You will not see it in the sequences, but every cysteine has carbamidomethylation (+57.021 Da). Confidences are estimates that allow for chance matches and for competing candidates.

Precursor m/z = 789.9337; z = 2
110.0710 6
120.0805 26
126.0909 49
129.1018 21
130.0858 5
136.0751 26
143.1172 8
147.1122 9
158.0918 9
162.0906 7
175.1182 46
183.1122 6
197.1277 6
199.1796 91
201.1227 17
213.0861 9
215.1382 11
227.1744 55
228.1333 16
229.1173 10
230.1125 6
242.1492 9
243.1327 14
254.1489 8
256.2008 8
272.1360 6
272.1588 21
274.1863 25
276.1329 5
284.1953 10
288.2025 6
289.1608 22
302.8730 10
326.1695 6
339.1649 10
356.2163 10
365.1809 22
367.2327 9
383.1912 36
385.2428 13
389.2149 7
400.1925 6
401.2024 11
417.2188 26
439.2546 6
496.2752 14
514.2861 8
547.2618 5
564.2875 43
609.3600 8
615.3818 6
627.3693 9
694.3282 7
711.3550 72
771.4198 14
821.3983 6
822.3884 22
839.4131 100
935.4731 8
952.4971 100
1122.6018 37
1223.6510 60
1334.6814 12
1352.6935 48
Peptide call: LLETK(+42.01)LQFFQNR
Confidence: 90%
Chemical formula: C73H115N19O20
Monoisotopic mass: 1577.8566 Da
Bond coverage: 10 of 11
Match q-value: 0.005
Marked peaks: 839.4131 (y6), 952.4971 (y7), 199.1796 (a2), 711.3550 (y5), 1223.6510 (y9), 227.1744 (b2), 126.0909 (imm(K(ac)-NH3)), 1352.6935 (y10), 175.1182 (y1), 564.2875 (y4), 1122.6018 (y8), 383.1912 (internal ETK(+42.01)-H2O), 120.0805 (imm(F)), 417.2188 (y3), 289.1608 (y2), 822.3884 (y6-NH3), 272.1588 (internal TK(+42.01)), 243.1327 (internal LE), 385.2428 (internal TK(+42.01)L), 1334.6814 (y10-H2O), 401.2024 (internal ETK(+42.01)), 215.1382 (internal LE-CO), 356.2163 (b3), 284.1953 (internal K(+42.01)L), 158.0918 (y1-NH3), 627.3693 (b5), 242.1492 (internal LQ), 367.2327 (internal TK(+42.01)L-H2O), 143.1172 (imm(K(ac))), 935.4731 (y7-NH3), 256.2008 (internal K(+42.01)L-CO), 254.1489 (internal TK(+42.01)-H2O), 609.3600 (b5-H2O), 514.2861 (internal LETK(+42.01)), 694.3282 (y5-NH3), 389.2149 (internal LQF), 439.2546 (b4-H2O), 400.1925 (y3-NH3), 272.1360 (y2-NH3), 276.1329 (internal QF), 547.2618 (y4-NH3)

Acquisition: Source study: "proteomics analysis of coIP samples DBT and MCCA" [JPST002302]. The biological source of the sample is Mus musculus. Conditions of this sample: genotype: wild type; treatment: anti-MCCA antibody pull-down. Proteins were proteolysed with trypsin. Data were collected with HCD fragmentation on Q Exactive.